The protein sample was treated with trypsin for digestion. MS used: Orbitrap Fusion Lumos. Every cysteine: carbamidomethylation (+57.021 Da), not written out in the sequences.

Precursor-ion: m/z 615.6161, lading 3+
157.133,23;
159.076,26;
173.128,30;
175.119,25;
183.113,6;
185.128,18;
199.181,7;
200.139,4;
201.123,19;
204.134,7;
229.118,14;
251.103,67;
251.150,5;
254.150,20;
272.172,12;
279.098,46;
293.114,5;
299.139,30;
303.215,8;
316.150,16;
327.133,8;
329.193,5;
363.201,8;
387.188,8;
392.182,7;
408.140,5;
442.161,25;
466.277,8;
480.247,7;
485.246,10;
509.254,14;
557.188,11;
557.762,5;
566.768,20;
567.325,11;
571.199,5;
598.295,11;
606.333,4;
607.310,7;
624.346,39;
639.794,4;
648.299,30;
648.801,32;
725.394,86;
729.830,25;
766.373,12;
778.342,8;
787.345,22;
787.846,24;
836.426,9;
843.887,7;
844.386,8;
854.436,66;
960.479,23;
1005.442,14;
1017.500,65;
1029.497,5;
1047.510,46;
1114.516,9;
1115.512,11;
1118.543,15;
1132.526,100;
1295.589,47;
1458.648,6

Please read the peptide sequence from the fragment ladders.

The precursor at m/z 615.6161 with charge 3+ has a neutral mass of 1843.826 Da.

With water plus a proton (19.018) as the starting point, the y ladder from the C-terminus reads:
y1 175.119: +156.101 = R
y2 303.215: +128.096 = K
y3 466.277: +163.062 = Y
y4 567.325: +101.048 = T
y5 624.346: +57.021 = G
y6 725.394: +101.048 = T
y7 854.436: +129.042 = E
y8 1017.500: +163.064 = Y
y9 1132.526: +115.026 = D
y10 1295.589: +163.063 = Y
y11 1458.648: +163.059 = Y
Between the last y ion and the whole peptide (MH+): 386.19 = residues left unassigned

b-ion ladder, read starting at the N-terminus, from a single proton (1.007):
b2 159.076: +158.069 = possibly A + S, or G + T (order not shown)
b4 387.188: +228.112 = possibly D + L/I, or E + V, or M + P (order not shown)

Together the steps give [gap 158.069][gap 228.112]YYDYETGTYKR, with each open stretch written as its mass.

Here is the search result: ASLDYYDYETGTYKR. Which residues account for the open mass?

158.069 Da is AS, whose residues add up to 158.069.
228.112 Da is LD, whose residues add up to 228.111.
Whole peptide: calculated 1843.826 Da, measured 1843.826.

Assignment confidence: 0.99
Fragment ions:
mz,ion
175.119,y1
303.215,y2
466.277,y3
567.325,y4
624.346,y5
725.394,y6
363.201,y6++
854.436,y7
1017.500,y8
509.254,y8++
1132.526,y9
566.768,y9++
1295.589,y10
648.299,y10++
1458.648,y11
729.830,y11++
787.345,y12++
843.887,y13++
159.076,b2
387.188,b4
606.333,y5-H2O
836.426,y7-H2O
1114.516,y9-H2O
557.762,y9-H2O++
778.342,y12-H2O++
254.150,b3-H2O
173.128,internal-SL-CO
183.113,internal-SL-H2O
201.123,internal-SL
229.118,internal-LD
251.103,internal-DY-CO
279.098,internal-DY
293.114,internal-YE
299.139,internal-YY-CO
316.150,internal-SLD
327.133,internal-YY
392.182,internal-LDY
408.140,internal-DYE
442.161,internal-DYY
557.188,internal-DYYD
648.801,y10++ M+1
787.846,y12++ M+1
844.386,y13++ M+1
1115.512,y9-H2O M+1